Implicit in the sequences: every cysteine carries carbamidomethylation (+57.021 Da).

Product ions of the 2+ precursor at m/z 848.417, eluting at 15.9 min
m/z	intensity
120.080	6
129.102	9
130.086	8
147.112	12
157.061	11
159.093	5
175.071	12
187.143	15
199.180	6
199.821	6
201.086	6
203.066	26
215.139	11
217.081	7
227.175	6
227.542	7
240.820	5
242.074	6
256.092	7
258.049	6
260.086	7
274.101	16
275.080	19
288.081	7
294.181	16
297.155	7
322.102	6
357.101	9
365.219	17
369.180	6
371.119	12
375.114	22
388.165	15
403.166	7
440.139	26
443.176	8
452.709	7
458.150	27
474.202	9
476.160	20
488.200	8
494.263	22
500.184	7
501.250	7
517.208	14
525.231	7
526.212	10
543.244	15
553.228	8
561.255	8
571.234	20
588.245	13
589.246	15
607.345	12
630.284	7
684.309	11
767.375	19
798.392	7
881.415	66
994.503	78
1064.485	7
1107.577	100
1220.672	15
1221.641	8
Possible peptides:
1. SDGDTILLNCLEAFK [99%]
Modified residues: only the fixed ones
Molecular formula: C73H118N18O26S
Monoisotopic mass: 1694.8185 Da
Share of listed intensity explained: 76%
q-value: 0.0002
Measured neutral mass: 1694.819 Da
Order taken from the database: S1-D2
Fragment assignments: imm(F) = 120.080, y1-H2O = 129.102, y1-NH3 = 130.086, y1 = 147.112, a2 = 175.071, int TI-CO = 187.143, int IL-CO = 199.180, int EA = 201.086, b2 = 203.066, int TI = 215.139, int DT = 217.081, int IL = 227.175, b3-H2O = 242.074, int GDT-H2O = 256.092, b3 = 260.086, int GDT = 274.101, int NC = 275.080, int DGD = 288.081, y2 = 294.181, b4-H2O = 357.101, y3 = 365.219, b4 = 375.114, int LNC = 388.165, int CLE = 403.166, b5-H2O = 458.150, int CLEA = 474.202, b5 = 476.160, y4 = 494.263, int LLNC = 501.250, int NCLE = 517.208, a6 = 561.255, b6-H2O = 571.234, b6 = 589.246, y5 = 607.345, y6 = 767.375, y7 = 881.415, y8 = 994.503, y9 = 1107.577, y10 = 1220.672

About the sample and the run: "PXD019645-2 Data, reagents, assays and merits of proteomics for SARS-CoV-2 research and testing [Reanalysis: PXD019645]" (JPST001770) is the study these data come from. Proteolytic enzyme: trypsin. Spectra were acquired on Orbitrap Fusion Lumos.